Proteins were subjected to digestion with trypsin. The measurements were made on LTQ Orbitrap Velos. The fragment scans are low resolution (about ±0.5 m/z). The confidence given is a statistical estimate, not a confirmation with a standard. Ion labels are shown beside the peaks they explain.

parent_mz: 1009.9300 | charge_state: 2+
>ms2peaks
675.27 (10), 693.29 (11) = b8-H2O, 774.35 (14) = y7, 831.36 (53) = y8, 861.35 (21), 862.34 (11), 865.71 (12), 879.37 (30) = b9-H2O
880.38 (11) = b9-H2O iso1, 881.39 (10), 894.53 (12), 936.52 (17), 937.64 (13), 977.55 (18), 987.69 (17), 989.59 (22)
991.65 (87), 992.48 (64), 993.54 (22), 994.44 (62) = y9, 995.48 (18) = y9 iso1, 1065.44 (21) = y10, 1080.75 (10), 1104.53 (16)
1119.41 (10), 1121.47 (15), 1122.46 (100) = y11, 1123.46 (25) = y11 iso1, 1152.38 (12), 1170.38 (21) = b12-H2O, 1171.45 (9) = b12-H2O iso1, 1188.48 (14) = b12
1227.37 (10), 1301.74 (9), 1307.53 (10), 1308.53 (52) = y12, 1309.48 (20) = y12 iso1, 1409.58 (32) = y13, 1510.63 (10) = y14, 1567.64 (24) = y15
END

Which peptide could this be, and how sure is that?
SGGSYGTTWGAYGSNYSGDK(+4.03), probability 90%

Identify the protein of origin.
Trinucleotide repeat-containing gene 6A protein (TNRC6A, Q8NDV7), residues 514 to 533.

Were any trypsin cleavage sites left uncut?
No.

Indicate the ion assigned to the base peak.
It is y11 at m/z 1122.46: the last 11 residues (GAYGSNYSGDK), charge 1+.